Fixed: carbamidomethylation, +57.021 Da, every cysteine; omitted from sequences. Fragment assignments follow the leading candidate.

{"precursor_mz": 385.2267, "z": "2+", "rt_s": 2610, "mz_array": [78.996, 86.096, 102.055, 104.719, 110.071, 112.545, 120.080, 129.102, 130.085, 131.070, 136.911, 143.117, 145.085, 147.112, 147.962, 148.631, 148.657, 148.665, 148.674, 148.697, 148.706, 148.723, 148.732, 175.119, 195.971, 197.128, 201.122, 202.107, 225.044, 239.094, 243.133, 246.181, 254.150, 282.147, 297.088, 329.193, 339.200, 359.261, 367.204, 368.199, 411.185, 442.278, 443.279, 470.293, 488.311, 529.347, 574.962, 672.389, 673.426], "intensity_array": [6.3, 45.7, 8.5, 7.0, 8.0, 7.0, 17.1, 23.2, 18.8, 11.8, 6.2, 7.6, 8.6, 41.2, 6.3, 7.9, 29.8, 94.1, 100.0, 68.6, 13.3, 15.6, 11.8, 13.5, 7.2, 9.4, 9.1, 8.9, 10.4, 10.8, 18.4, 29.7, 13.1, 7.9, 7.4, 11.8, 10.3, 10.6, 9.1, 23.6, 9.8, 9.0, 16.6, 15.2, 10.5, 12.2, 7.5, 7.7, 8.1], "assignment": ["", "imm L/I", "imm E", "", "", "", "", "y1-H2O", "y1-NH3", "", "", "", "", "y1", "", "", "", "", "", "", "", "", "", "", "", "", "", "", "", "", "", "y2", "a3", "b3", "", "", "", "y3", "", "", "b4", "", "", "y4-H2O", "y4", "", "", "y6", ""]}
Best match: PSPEIVK
Conf.: 75%
Also possible: PSPELVK (prob. 25%)
The sequence fits with Ile and with Leu.
Measured neutral mass: 768.439 Da

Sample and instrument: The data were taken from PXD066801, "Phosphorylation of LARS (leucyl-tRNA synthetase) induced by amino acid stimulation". The sample comes from Homo sapiens. The protease used was trypsin. Instrument of acquisition: Orbitrap Eclipse.